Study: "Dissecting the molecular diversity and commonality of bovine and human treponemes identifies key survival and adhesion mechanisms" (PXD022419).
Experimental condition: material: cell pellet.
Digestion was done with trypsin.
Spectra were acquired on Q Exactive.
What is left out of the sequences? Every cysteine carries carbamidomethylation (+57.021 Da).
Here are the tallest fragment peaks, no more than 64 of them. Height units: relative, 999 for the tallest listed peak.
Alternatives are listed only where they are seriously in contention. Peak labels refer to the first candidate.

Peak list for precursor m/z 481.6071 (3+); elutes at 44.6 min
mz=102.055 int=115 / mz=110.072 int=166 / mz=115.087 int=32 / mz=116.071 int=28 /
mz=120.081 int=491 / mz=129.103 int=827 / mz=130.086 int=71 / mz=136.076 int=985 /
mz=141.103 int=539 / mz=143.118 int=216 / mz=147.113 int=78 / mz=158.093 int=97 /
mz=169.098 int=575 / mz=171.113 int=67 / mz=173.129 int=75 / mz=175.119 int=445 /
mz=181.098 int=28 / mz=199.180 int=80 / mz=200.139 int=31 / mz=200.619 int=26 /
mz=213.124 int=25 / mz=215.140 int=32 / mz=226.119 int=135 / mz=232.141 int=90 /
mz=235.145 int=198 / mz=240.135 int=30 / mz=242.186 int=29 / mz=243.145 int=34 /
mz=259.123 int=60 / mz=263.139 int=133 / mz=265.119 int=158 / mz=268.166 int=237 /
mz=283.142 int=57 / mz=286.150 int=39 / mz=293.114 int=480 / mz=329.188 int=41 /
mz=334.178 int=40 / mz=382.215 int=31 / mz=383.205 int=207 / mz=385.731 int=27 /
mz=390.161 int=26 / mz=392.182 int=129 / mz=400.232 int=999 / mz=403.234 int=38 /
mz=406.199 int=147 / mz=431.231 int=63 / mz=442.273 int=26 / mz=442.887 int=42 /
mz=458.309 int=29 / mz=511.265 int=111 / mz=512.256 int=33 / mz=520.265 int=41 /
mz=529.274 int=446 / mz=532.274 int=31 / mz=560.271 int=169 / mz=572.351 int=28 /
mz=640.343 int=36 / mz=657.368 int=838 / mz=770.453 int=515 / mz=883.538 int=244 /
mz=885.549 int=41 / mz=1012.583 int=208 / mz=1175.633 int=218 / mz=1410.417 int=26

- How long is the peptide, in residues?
  The peptide is 12 residues long.

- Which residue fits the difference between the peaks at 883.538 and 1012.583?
  The difference is 129.045, which corresponds to glutamate (E), residue mass 129.043.

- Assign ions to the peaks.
  175.119 is y1+ +R, 400.232 is y3+ +PQ, 200.619 is y3++, 529.274 is y4+ +E, 657.368 is y5+ +K, 329.188 is y5++, 770.453 is y6+ +L, 385.731 is y6++, 883.538 is y7+ +L, 442.273 is y7++, 1012.583 is y8+ +E, 169.098 is b2+ +PA, 268.166 is b3+ +V, 431.231 is b4+ +Y, 560.271 is b5+ +E, 158.093 is y1-NH3+, 286.150 is y2-NH3+, 383.205 is y3-NH3+, 511.265 is y4-H2O+, 640.343 is y5-NH3+, 141.103 is a2+, 403.234 is a4+, 532.274 is a5+, 143.118 is AV-CO internal, 171.113 is AV internal, 226.119 is PQ internal, 235.145 is VY-CO internal, 242.186 is LK internal, 263.139 is VY internal, 265.119 is YE-CO internal, 293.114 is YE internal, 334.178 is AVY internal, 392.182 is VYE internal, 406.199 is YEL internal, 102.055 is immonium E, 136.076 is immonium Y

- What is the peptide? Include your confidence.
  PAVYELLKEPQR
How sure: 99%
Alternatives: none in contention

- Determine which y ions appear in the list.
  y1, y3, y4, y5, y6, y7 and y8.

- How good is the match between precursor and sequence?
  The m/z calculates to 481.6049, so the error is +4.5 ppm.